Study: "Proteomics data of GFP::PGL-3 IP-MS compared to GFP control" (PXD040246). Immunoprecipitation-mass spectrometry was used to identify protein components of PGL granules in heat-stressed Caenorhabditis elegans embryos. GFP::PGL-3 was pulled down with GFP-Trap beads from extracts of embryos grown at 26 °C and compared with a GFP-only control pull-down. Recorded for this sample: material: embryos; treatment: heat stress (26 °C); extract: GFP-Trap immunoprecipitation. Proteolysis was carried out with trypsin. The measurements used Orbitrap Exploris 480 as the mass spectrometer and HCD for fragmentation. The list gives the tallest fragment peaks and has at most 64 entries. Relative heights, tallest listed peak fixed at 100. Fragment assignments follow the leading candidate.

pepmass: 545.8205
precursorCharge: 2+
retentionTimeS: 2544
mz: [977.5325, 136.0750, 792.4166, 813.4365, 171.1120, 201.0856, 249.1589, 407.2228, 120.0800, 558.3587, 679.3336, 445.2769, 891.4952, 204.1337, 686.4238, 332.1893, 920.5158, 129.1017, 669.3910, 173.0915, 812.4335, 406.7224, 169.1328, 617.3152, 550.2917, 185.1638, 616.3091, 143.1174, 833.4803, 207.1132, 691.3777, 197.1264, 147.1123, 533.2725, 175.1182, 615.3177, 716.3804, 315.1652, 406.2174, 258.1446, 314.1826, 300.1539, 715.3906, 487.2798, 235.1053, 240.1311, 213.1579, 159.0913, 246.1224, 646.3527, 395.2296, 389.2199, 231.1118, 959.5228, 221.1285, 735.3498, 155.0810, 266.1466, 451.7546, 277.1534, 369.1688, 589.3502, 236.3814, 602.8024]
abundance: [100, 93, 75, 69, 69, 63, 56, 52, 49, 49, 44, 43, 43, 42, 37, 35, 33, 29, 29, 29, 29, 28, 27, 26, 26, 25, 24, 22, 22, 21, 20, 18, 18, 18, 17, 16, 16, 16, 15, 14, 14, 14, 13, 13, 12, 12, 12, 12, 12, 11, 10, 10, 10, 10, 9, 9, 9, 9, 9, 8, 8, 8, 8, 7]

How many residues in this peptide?
It has 10 residues.

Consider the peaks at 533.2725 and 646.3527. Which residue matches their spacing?
Taking the difference yields 113.0802, in agreement with leucine or isoleucine (L/I), residue mass 113.0841.

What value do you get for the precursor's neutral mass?
1089.626 Da, the result of (m/z minus 1.00728) times 2.

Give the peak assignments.
y1 147.1123; y2 204.1337; y3 332.1893; y4 445.2769; y5 558.3587; y6 686.4238; y7 833.4803; y8 920.5158; y9 977.5325; b2 171.1120; b3 258.1446; b5 533.2725; b6 646.3527; y1-H2O 129.1017; y3-H2O 314.1826; y3-NH3 315.1652; y6-NH3 669.3910; y8-H2O++ 451.7546; y9-H2O 959.5228; b3-H2O 240.1311; a2 143.1174; int FQL 389.2199; imm(F) 120.0800

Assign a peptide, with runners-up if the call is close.
IGSFQLLQGK
Chance of being right: 90%
Next best: none

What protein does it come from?
Isovaleryl-CoA dehydrogenase, mitochondrial (ivd-1, G5EEH6), residues 311 to 320.

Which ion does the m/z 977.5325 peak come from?
The ion y9 accounts for m/z 977.5325: the last 9 residues (GSFQLLQGK), charge 1+.